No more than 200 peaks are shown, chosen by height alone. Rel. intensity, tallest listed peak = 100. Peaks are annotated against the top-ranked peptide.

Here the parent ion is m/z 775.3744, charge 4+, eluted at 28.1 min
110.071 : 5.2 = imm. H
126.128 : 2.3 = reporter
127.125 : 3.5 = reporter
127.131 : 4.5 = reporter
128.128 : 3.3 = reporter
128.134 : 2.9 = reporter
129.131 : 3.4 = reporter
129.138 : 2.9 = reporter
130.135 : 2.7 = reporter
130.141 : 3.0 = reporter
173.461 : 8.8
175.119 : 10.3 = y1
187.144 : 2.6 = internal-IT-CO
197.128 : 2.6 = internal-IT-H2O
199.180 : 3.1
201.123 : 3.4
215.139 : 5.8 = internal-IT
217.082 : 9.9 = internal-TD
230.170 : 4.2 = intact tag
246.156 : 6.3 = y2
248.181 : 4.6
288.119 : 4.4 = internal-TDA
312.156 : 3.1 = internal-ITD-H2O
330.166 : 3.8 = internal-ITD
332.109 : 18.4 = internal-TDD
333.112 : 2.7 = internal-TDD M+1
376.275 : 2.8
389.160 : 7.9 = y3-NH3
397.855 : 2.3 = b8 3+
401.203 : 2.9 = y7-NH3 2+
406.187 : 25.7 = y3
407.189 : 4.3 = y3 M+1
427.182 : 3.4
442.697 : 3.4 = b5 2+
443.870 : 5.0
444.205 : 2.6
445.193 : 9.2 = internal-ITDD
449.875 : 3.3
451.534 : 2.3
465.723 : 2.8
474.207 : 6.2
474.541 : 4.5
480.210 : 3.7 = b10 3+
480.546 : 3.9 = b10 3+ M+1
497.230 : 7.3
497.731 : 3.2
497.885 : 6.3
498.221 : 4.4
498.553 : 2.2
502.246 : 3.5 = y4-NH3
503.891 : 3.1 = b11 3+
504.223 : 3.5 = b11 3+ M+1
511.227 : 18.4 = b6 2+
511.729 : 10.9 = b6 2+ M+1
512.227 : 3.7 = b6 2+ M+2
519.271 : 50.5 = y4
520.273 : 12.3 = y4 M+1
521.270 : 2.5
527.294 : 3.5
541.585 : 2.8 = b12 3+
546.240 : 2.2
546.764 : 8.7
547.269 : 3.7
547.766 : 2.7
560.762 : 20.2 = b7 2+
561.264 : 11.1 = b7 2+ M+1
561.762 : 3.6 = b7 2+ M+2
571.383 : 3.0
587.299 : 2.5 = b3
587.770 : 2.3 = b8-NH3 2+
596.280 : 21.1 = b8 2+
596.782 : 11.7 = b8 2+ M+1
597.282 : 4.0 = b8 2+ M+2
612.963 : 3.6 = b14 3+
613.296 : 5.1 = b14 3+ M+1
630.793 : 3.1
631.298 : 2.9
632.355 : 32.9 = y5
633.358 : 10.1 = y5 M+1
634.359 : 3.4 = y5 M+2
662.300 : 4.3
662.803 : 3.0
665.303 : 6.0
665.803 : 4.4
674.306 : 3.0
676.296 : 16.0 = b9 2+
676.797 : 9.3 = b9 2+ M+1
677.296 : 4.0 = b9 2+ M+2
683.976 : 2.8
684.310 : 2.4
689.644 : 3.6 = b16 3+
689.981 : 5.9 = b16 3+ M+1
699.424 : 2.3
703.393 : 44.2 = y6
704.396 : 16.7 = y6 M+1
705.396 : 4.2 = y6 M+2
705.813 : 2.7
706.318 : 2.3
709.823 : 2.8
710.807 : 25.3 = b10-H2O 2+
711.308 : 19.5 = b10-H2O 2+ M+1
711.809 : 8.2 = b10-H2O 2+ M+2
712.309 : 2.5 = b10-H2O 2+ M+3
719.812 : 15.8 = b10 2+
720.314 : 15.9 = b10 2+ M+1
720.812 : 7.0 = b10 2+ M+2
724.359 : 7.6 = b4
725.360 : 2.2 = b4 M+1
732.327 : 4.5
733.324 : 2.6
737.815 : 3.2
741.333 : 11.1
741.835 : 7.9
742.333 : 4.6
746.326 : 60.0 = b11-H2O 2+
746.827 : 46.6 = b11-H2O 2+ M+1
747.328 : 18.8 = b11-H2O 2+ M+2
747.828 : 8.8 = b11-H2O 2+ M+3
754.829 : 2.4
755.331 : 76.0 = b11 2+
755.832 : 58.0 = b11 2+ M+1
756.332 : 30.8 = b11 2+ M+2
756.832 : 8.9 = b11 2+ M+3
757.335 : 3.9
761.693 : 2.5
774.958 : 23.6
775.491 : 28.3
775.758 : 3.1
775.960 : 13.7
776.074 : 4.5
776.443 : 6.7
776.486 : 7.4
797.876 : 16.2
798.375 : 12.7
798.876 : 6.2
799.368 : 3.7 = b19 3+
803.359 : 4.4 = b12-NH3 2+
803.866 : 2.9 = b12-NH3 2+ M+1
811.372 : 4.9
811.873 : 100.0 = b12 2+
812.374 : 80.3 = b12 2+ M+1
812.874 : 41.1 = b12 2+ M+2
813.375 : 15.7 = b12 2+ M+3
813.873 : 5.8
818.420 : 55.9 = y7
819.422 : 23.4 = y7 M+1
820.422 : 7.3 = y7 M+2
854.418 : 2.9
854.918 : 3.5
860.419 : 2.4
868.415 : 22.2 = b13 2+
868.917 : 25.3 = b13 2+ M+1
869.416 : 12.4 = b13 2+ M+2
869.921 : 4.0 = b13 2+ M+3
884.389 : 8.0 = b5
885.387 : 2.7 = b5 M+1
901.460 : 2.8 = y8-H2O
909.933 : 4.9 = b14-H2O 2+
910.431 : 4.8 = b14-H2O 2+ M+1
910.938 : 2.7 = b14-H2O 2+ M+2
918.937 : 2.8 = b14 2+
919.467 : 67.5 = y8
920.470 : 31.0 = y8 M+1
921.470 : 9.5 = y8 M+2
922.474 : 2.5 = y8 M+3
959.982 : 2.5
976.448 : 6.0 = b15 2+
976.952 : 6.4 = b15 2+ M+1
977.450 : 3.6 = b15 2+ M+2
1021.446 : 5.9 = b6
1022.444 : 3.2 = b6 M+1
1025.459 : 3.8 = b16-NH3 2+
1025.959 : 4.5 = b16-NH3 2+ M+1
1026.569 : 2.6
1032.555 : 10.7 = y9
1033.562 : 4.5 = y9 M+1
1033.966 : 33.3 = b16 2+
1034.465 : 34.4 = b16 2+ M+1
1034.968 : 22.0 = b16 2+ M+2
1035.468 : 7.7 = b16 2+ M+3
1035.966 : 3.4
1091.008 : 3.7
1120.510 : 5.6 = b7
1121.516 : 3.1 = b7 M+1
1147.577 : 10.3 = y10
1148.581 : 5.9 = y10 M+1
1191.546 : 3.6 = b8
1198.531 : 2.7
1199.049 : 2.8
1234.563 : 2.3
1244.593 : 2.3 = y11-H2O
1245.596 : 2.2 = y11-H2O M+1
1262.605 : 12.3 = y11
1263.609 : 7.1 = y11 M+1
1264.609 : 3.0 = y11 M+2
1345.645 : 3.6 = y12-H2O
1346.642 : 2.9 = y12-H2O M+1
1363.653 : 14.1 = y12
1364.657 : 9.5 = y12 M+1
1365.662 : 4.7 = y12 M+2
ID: (+229.16)-ENNHC(+57.02)HVAC(+57.02)SALITDDLTDAIIC(+57.02)AR 99%
Modified residues: a TMT 6/10/11-plex tag on the N-terminus, carbamidomethylation on C5, carbamidomethylation on C9 and carbamidomethylation on C23
Molecular formula: C124[13C]4H209N38[15N]O44S3
Calculated mass: 3097.4582 Da
Precursor error: +3.3 ppm
Intensity explained: 83%
Backbone bonds with an ion: 22 of 24
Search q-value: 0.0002
Precursor neutral mass: 3097.468 Da
Stretches of unproven order: E1-N3

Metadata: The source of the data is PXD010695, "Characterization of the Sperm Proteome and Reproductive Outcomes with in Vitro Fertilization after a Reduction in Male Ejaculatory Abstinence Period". The biological source of the sample is Homo sapiens. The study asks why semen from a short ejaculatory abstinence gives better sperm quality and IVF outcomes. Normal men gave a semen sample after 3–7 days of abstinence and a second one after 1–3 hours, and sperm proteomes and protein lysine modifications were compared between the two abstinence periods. The peptides come from proteins digested with trypsin. Instrument and fragmentation method: Orbitrap Fusion, HCD.